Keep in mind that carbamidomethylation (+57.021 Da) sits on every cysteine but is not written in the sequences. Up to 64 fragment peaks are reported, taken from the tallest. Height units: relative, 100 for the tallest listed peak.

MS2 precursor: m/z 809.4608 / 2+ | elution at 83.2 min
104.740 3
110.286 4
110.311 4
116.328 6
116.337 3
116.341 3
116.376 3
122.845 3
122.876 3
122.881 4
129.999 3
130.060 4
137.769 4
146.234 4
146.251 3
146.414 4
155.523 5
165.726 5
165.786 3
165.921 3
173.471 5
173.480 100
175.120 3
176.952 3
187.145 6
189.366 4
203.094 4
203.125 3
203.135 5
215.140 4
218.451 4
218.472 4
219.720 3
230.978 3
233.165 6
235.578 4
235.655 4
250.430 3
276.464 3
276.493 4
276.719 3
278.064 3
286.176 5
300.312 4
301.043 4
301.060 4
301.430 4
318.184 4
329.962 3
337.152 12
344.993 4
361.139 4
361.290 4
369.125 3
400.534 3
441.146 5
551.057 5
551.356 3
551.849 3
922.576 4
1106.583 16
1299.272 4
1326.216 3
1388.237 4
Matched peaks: y1 at 175.120, y12 at 1106.583, b2 at 215.140, b3 at 286.176, b6-H2O at 551.356, a2 at 187.145
Putative peptide: TLALLGSTGSIGTSALR
Match confidence: 90%
Formula: C69H124N20O24
Explained intensity: 10%
Bonds covered: 4 of 16
Species: Nitratidesulfovibrio vulgaris
Measured neutral mass: 1616.907 Da
Order taken from the database: T1-L2, G6-L16

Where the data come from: Organism: Nitratidesulfovibrio vulgaris str. Hildenborough. The sample: strain: Hildenborough DSM 644; material: whole cell pellet; treatment: no sulfamethoxazole; dose: 0 µM; medium: hydrogen, acetate, sulfate; time: day 31, late stationary phase; extract: tryptic digest of crude extract. The digesting enzyme was trypsin. Note that the data were acquired on Orbitrap Fusion with HCD fragmentation.